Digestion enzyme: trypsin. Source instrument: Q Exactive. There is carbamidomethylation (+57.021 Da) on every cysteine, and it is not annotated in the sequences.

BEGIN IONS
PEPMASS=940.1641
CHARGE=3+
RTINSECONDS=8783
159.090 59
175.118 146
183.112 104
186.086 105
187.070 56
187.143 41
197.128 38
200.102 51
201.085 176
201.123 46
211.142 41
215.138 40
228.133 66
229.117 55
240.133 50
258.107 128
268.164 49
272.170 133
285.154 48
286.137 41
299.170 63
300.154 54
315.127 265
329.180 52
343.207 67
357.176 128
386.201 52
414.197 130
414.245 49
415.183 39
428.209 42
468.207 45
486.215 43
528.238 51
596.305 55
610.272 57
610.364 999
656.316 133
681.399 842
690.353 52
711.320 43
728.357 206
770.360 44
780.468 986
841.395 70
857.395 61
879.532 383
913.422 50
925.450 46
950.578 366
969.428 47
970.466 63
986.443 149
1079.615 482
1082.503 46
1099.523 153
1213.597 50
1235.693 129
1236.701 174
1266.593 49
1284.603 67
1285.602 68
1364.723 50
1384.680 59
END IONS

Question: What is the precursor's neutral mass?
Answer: 2817.470 Da, i.e. (m/z − 1.00728) × 3.

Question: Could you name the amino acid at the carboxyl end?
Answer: Arginine [R].

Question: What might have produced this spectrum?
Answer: ADQVNSLEELGQVAEGVEAVVAPVAAPR (high)

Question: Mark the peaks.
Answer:
175.118	y1
183.112	internal SL-H2O
186.086	internal GQ
187.070	b2
197.128	internal PV
201.085	internal AE
201.123	internal SL
228.133	internal QV
229.117	internal VE
240.133	internal AAP
258.107	internal AEG
268.164	internal VAP
272.170	y2
285.154	internal GQV
286.137	internal EGV
299.170	internal LGQ
300.154	internal ELG
315.127	b3
343.207	y3
357.176	internal VAEG
386.201	a4
414.197	b4
414.245	y4
428.209	internal ELGQ
528.238	b5
610.364	y6
681.399	y7
711.320	b7-NH3
728.357	b7
780.468	y8
857.395	b8
879.532	y9
950.578	y10
986.443	b9
1079.615	y11
1082.503	b10-NH3
1099.523	b10
1235.693	y13
1236.701	y13 13C
1266.593	b12-H2O
1284.603	b12
1285.602	b12 13C

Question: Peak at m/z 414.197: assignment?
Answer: Peak m/z 414.197 -> b4: the first 4 residues (ADQV), charge 1+.

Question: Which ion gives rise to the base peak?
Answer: The m/z 610.364 peak is y6, meaning the last 6 residues (PVAAPR), charge 1+.

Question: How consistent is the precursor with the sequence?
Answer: With a calculated m/z of 940.1576, the error comes to +7.0 ppm.